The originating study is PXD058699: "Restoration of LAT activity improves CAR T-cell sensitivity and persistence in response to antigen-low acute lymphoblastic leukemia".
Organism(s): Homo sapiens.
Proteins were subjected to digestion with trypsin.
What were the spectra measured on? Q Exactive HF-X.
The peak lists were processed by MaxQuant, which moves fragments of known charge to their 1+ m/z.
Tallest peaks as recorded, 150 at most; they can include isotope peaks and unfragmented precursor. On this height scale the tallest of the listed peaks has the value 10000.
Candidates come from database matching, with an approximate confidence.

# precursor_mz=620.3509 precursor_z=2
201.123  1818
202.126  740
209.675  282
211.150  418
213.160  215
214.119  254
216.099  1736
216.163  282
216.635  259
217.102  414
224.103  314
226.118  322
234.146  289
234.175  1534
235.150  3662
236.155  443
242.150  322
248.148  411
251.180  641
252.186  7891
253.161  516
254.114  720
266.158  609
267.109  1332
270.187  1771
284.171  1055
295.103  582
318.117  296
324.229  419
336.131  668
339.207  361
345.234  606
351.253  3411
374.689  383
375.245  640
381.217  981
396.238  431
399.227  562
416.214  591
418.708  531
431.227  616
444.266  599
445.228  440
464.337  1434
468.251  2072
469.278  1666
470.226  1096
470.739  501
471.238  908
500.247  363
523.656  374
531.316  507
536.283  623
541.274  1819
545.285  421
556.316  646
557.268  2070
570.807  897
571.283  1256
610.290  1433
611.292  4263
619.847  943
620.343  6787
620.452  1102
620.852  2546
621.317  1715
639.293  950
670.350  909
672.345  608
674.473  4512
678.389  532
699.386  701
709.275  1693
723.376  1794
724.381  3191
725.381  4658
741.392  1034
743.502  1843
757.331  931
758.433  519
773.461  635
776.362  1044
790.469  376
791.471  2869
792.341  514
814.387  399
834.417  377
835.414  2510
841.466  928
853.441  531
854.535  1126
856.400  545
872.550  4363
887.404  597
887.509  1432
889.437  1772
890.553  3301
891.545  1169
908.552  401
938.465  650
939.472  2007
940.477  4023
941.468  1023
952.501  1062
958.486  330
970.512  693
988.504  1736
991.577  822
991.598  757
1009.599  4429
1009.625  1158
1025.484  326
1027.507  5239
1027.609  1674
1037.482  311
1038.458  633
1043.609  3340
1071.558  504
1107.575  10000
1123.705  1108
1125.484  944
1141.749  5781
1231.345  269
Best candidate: K[+4.0251]HES[+79.9663]PLLVTK[+4.0251]
Probability correct: 0.99
Precursor error: -0.2 ppm
Explained intensity: 36%
Bonds covered: 8 of 9
Protein match: Run domain Beclin-1-interacting and cysteine-rich domain-containing protein (RUBCN, Q92622)
Taxon: Homo sapiens
Precursor neutral mass: 1238.687 Da
Residues whose order the peaks leave open: P5-L6
Fragment ions:
252.19 y2 +TK[+4.0251]
351.25 y3 +V
464.34 y4 +L
674.47 y6 +PL
841.47 y7 +S[+79.9663]
970.51 y8 +E
1107.58 y9 +H
270.19 b2 +K[+4.0251]H
399.23 b3 +E
776.36 b6 +S[+79.9663]PL
889.44 b7 +L
445.23 b7++
988.50 b8 +V
545.29 b9++ +T
234.18 y2-H2O
743.50 y7-H3PO4
872.55 y8-H3PO4
952.50 y8-H2O
1009.60 y9-H3PO4
253.16 b2-NH3
381.22 b3-H2O
468.25 b4-H3PO4
678.39 b6-H3PO4
791.47 b7-H3PO4
396.24 b7-H3PO4++
991.58 b9-H3PO4
1071.56 b9-H2O
536.28 b9-H2O++
201.12 int VT
213.16 int LV
267.11 int HE
324.23 int PLL